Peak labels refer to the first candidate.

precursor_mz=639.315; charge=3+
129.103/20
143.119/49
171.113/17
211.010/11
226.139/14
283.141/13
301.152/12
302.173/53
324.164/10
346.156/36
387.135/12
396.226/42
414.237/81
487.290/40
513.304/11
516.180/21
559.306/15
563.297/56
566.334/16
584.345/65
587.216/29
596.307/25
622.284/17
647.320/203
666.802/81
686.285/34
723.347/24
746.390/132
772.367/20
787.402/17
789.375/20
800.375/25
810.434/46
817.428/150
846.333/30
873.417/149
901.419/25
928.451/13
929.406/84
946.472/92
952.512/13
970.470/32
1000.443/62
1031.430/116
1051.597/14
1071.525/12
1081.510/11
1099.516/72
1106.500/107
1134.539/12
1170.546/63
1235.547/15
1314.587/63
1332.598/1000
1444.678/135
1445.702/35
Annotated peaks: 302.173 = y_2; 487.290 = y_4; 647.320 = y_5; 324.164 = y_5++; 746.390 = y_6; 817.428 = y_7; 946.472 = y_8; 1106.500 = y_9; 1235.547 = y_10; 1332.598 = y_11; 666.802 = y_11++; 723.347 = y_12++; 873.417 = y_15++; 171.113 = b_2; 584.345 = b_6; 810.434 = b_8; 970.470 = b_9; 1099.516 = b_10; 1170.546 = b_11; 928.451 = y_8-H2O; 1314.587 = y_11-H2O; 566.334 = b_6-H2O; 1081.510 = b_10-H2O; 143.119 = a_2; 1071.525 = a_10; 301.152 = int(GDK); 346.156 = int(C(+57.02)GK); 387.135 = int(PEC(+57.02)); 414.237 = int(GDKL); 516.180 = int(PEC(+57.02)E); 587.216 = int(PEC(+57.02)EA); 686.285 = int(PEC(+57.02)EAV)
Top hit: AVGDKLPEC(+57.02)EAVC(+57.02)GKPK(+58.01) (0.25); or AVGDKLPEC(+57.02)EAVC(+57.02)GK(+58.01)PK (0.20)
The doubt is over which residue is modified.
Precursor neutral mass: 1914.923 Da

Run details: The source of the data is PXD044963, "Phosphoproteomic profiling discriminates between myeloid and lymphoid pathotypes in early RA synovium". Species: Homo sapiens. Digestion of the proteins employed trypsin. Measured on Q Exactive.